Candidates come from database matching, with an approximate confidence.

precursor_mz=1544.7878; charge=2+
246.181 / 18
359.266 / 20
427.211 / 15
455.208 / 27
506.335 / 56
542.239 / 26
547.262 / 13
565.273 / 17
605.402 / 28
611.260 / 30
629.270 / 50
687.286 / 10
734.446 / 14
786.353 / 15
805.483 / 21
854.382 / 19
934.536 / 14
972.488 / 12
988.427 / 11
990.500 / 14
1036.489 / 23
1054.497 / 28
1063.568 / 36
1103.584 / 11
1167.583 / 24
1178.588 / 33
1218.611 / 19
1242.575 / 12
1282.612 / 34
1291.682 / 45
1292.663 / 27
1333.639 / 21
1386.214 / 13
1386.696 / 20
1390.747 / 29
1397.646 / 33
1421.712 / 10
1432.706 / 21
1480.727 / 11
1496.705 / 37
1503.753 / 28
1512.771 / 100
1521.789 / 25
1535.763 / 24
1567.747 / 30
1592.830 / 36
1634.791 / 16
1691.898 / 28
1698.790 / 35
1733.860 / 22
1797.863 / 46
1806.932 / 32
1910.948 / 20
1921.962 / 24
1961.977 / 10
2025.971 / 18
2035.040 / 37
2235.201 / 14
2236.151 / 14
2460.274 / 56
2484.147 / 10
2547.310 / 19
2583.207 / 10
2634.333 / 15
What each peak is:
246.181: y2 +VK
359.266: y3 +I
506.335: y4 +F
605.402: y5 +V
734.446: y6 +E
805.483: y7 +A
934.536: y8 +E
1063.568: y9 +E
1178.588: y10 +D
1291.682: y11 +L
1390.747: y12 +V
1521.789: y13 +M
1592.830: y14 +A
1691.898: y15 +V
1806.932: y16 +D
1921.962: y17 +D
2035.040: y18 +L
2460.274: y22
2547.310: y23 +S
2634.333: y24 +S
1386.214: y25++ +H
1421.712: y26++ +A
455.208: b4
542.239: b5 +S
629.270: b6 +S
854.382: b8 +PQ
1054.497: b10 +SI
1167.583: b11 +L
1282.612: b12 +D
1397.646: b13 +D
1496.705: b14 +V
1567.747: b15 +A
1698.790: b16 +M
1797.863: b17 +V
1910.948: b18 +L
2025.971: b19 +D
2484.147: b23
1242.575: b23++
2583.207: b24 +V
1503.753: y13-H2O
565.273: b6-CH4SO
611.260: b6-H2O
990.500: b10-CH4SO
1036.489: b10-H2O
1103.584: b11-CH4SO
1218.611: b12-CH4SO
1333.639: b13-CH4SO
1432.706: b14-CH4SO
1634.791: b16-CH4SO
1733.860: b17-CH4SO
1961.977: b19-CH4SO
427.211: a4
1512.771: p-CH4SO++
1535.763: p-H2O++
Interpretation: VM(ox)AHSSPQSILDDVAMVLDEEAEVFIVK (0.90)
Molecular formula: C135H218N32O46S2 | Calculated monoisotopic mass: 3087.5144 Da | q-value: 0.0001 | Protein: RNA-binding protein 25 (RBM25, P49756) | Measured neutral mass: 3087.561 Da | Stretches of unproven order: V1-M2, P7-Q8, S9-I10, V27-K28

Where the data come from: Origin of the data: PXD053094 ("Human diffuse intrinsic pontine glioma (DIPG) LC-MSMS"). Sample source (organism): Homo sapiens. Conditions of this sample: material: anti-Flag immunoprecipitate from whole-cell lysate; extract: Flag affinity pull-down, SDS-PAGE gel bands. The digesting enzyme was trypsin. Fragmentation by HCD; spectra measured on Q Exactive HF.